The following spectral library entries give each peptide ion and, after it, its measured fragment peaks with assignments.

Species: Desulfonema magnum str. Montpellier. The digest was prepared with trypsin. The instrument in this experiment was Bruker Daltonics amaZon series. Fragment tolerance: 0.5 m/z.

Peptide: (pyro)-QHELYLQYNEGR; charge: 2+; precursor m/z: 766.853
370.01	19	?
378.14	55	b3
491.24	43	b4
541.21	26	?
620.35	17	y5-H2O
638.33	88	y5
640.21	16	?
644.81	15	?
654.28	95	b5
661.31	20	?
672.82	19	?
682.21	25	?
688.21	11	?
698.21	11	?
700.34	16	?
721.09	19	?
723.37	22	?
739.26	22	?
744.56	19	?
748.45	54	?
750.09	18	?
756.85	42	?
758.68	47	prec-NH3^2+
788.41	15	?
791.61	39	?
858.22	12	?
864.41	13	?
875.32	20	?
879.41	100	y7
895.41	46	b7
925.32	19	?
929.22	12	?
941.41	16	?
949.71	27	?
974.81	13	?
1156.41	12	?
1172.68	30	b9
1301.61	20	b10
1418.61	25	?
1429.81	12	?
Estimated probability: 99%